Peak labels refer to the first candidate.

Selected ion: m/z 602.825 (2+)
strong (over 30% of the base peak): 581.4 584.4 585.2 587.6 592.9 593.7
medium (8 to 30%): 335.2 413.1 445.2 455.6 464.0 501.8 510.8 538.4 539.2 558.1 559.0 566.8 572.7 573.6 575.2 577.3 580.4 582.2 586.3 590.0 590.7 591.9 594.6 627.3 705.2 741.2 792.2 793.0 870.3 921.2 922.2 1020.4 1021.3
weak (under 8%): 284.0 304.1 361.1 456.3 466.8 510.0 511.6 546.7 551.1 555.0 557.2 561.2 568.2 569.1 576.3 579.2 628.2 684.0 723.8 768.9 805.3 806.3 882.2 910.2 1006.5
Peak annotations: 335.2 y3 +STK; 464.0 y4 +E; 577.3 y5 +L; 705.2 y6 +Q; 792.2 y7 +S; 921.2 y8 +E; 1020.4 y9 +V; 510.8 y9^2+; 284.0 b3 +LAV; 413.1 b4 +E; 741.2 b7 +SQL; 870.3 b8 +E; 593.7 precursor-H2O^2+; 793.0 y7 isotope; 922.2 y8 isotope; 1021.3 y9 isotope
Candidate: LAVESQLESTK
Posterior probability: 99%
Modifications: none | Elemental formula: C51H89N13O20 | Calculated mass: 1203.6347 Da | Explained intensity: 33% | Bonds covered: 7 of 10 | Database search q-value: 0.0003 | Protein: alpha-amylase (KP509_06G047800, A0A8T2USF4) | Position in protein: 209-219 | Species: Ceratopteris richardii | Order not shown by the fragments: L1-A2, S9-K11

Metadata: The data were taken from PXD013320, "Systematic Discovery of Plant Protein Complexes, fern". Taxonomy: Ceratopteris richardii. Cleavage enzyme: trypsin. MS/MS acquired on Orbitrap Fusion. Fragment tolerance: 0.5 m/z.